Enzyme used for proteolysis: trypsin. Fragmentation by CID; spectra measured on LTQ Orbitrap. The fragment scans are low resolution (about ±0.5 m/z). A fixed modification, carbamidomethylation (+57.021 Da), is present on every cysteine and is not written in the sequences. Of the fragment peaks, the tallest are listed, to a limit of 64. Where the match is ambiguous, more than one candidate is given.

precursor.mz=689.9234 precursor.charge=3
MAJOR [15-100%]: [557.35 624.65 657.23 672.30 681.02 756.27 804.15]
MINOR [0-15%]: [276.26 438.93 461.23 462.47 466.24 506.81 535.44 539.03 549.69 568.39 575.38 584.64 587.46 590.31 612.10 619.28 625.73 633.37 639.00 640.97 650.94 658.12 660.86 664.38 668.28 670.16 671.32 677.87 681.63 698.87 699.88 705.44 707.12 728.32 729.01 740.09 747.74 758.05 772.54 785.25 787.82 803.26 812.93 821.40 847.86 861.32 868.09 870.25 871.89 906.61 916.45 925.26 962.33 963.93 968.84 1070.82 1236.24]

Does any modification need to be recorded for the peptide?
Yes, it carries phosphorylation on S8 and phosphorylation on S9.

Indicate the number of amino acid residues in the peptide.
Length: 17 residues.

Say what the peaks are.
mz,ion
276.26,y2 +TR
461.23,y4 +GQ
590.31,y5 +E
705.44,y6 +D
466.24,y8^2 +PE
549.69,y9^2 +S[Phospho]
698.87,y11^2 +MS[Phospho]
756.27,y12^2 +D
812.93,y13^2 +L
870.25,y14^2 +D
557.35,b5
672.30,b6 +D
803.26,b7 +M
821.40,y14-H3PO4^2
861.32,y14-H2O^2
847.86,b15-H3PO4^2
624.65,y10-NH3^2 or y10-H2O^2
747.74,y12-NH3^2 or y12-H2O^2
804.15,b13^2 or y13-H2O^2
657.23,precursor-H3PO4^3

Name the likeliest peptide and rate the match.
* SLQDLDMS[Phospho]S[Phospho]PEDEGQTR (very strong)